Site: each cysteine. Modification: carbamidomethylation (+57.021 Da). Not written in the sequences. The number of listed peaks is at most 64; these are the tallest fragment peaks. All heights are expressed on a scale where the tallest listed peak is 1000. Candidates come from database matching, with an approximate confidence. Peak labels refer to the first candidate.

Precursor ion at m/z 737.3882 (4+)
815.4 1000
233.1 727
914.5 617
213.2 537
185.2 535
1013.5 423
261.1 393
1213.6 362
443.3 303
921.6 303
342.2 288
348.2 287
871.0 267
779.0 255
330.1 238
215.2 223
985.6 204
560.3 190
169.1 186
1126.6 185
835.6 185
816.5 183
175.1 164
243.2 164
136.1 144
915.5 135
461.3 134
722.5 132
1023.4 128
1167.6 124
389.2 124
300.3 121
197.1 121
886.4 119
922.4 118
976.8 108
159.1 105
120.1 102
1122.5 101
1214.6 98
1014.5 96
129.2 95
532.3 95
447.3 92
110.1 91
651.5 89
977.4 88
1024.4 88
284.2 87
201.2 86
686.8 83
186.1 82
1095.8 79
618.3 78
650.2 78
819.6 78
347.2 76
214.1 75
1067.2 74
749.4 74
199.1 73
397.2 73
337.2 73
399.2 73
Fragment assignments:
y1	175.1
y5	650.2
y6	749.4
y7	886.4
y8	1023.4
y9	1122.5
y10^2+	618.3
y12^2+	722.5
y14^2+	835.6
y15^2+	871.0
y16^2+	921.6
y17^2+	985.6
y18^2+	1067.2
y19^2+	1095.8
y21^2+	1167.6
b2	213.2
b3	342.2
b10	977.4
y17-H2O^2+	976.8
a2	185.2
y11^2+ or b14-H2O^2+	686.8
Imm-H	110.1
Imm-Y	136.1
y8 isotope	1024.4
Sequence: VLEIGTGSGYQTAILAHLVHHVCSVER
Posterior probability: 0.99
Modified residues: only the fixed ones; Chemical formula: C129H208N38O39S; Monoisotopic mass: 2945.5182 Da; Mass error: +1.9 ppm; Explained intensity: 34%; Bonds covered: 17 of 26; Observed mass: 2945.524 Da

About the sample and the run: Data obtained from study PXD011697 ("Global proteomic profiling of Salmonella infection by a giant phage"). Species: Salmonella phage SPN3US. The sample: material: cells; medium: M9CA medium with glucose. The protease used was trypsin. Instrument of acquisition: Orbitrap Fusion Lumos. MS2 resolution: low (0.5 m/z tolerance).